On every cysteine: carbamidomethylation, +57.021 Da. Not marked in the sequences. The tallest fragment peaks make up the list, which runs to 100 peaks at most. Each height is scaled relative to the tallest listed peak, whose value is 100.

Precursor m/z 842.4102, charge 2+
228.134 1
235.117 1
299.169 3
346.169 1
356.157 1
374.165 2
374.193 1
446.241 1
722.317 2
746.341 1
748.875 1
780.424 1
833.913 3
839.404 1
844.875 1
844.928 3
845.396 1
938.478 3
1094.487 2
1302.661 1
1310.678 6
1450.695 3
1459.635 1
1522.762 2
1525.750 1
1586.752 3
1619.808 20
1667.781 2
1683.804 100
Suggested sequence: PHM[+15.9949]HNIVEYMLQR
Reliability: 0.85
PTMs: oxidation on M3
Backbone bonds with an ion: 5 of 12
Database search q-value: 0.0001
Taxon: Mus musculus
Observed mass: 1682.806 Da
Ions assigned: b2 at 235.117, b6 at 746.341, y6 at 839.404, b7 at 845.396, y7 at 938.478, y10 at 1302.661, y12-CH4SO at 1522.762, y12 at 1586.752, prec at 1683.804

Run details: The sample is from Mus musculus. Sample conditions: treatment: proximity-dependent biotinylation of Lima1 interactors; extract: anti-biotin antibody enrichment of biotinylated peptides. The protease used was trypsin. Instrument for these spectra: timsTOF Pro. Peaks come from MaxQuant's processed lists, in which most multiply charged fragments are given as 1+.